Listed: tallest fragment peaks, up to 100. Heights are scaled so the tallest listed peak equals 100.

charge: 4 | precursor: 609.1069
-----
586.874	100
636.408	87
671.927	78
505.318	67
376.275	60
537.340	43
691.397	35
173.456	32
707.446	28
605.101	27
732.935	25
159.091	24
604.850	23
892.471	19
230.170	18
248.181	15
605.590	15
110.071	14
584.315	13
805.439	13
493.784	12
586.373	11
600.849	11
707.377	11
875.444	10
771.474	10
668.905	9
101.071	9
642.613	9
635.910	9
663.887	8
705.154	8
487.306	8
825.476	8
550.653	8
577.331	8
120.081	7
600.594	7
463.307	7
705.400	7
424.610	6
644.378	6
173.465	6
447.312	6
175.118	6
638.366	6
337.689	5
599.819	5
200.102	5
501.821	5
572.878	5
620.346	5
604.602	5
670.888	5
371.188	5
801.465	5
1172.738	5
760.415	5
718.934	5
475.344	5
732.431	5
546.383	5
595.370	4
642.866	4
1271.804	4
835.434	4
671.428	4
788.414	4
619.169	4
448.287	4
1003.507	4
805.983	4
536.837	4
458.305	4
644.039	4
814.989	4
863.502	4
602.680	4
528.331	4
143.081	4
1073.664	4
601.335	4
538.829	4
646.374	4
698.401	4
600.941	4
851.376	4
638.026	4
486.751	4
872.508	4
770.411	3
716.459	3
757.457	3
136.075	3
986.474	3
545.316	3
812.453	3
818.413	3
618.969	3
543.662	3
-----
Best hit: [TMT6plex]-K[TMT6plex]TNLSAVVAAQSNWEK[TMT6plex] (confidence 99%)
Mods: a TMT 6/10/11-plex tag on the N-terminus, a TMT 6/10/11-plex tag on K1 and a TMT 6/10/11-plex tag on K16 | Molecular formula: C100[13C]12H184N25[15N]3O31 | Bond coverage: 12 of 15 | Protein: Signal recognition particle subunit SRP72 (SRP72, O76094) | Location: 148-163 | Taxon: Homo sapiens | Neutral mass: 2432.398 Da
Ion assignments:
immonium Q 101.07
int AA 143.08
immonium W 159.09
int AQ 200.10
intact tag 230.17
y3-NH3++ 337.69
y1 376.28
b4++ 458.31
y2-H2O 487.31
b5++ 501.82
y2 505.32
b6-H2O++ 528.33
b6++ 537.34
b7++ 586.87
precursor-H2O++++ 604.60
precursor-NH3++++ 604.85
precursor-NH3++++ M+1 605.10
b8++ 636.41
b9++ 671.93
y3 691.40
b10++ 707.45
b11++ 771.47
y4-NH3 788.41
y4 805.44
b12-H2O++ 805.98
b12++ 814.99
b13-NH3++ 863.50
y5-NH3 875.44
y5 892.47
y6-NH3 1003.51
b6 1073.66
b7 1172.74
b8 1271.80

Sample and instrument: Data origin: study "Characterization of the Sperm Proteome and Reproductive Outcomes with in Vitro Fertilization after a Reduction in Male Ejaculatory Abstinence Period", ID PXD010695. The biological material was derived from Homo sapiens. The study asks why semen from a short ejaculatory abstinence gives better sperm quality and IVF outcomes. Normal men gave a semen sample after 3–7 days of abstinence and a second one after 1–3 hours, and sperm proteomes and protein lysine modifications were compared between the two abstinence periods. The proteins underwent trypsin digestion. Tandem mass spectra were obtained on Orbitrap Fusion by means of HCD fragmentation.